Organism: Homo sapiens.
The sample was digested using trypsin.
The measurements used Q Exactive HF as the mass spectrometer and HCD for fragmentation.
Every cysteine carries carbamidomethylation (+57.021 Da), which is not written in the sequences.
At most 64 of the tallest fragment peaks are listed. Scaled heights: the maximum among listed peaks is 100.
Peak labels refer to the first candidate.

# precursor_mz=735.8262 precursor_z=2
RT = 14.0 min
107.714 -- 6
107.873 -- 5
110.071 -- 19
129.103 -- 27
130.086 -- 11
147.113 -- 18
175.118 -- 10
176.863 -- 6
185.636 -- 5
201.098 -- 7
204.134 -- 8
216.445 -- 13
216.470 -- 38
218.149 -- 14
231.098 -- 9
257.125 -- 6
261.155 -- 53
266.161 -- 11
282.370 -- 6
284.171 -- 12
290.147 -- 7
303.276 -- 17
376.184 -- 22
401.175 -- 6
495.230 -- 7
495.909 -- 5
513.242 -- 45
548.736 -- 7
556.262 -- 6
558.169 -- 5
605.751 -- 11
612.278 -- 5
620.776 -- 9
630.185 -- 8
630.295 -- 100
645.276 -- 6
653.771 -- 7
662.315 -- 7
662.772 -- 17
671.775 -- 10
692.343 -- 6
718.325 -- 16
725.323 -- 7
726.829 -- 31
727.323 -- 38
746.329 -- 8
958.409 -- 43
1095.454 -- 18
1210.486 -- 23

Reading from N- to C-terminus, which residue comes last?
K (lysine).

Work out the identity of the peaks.
147.113 -> y1 +K | 204.134 -> y2 +G | 261.155 -> y3 +G | 376.184 -> y4 +D | 513.242 -> y5 +H | 725.323 -> y7 +PN(+0.98) | 556.262 -> y10 2+ +ERT | 620.776 -> y11 2+ +E | 231.098 -> b2 +TE | 645.276 -> b5 +EER | 746.329 -> b6 +T | 958.409 -> b8 +PN(+0.98) | 1095.454 -> b9 +H | 1210.486 -> b10 +D | 605.751 -> b10 2+ | 662.772 -> b12 2+ +GG | 129.103 -> y1-H2O | 130.086 -> y1-NH3 | 495.230 -> y5-H2O | 612.278 -> y11-NH3 2+ | 653.771 -> b12-H2O 2+ | 726.829 -> parent-H2O 2+ | 727.323 -> parent-NH3 2+ | 110.071 -> imm H

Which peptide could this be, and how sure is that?
1) TEEERTPN(+0.98)HDGGK | firm

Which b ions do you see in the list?
b2, b5, b6, b8, b9, b10 and b12.

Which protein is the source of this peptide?
Neural cell adhesion molecule 1 (NCAM1, P13591), residues 793 to 805.

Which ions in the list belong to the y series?
y1, y2, y3, y4, y5, y7, y10 and y11.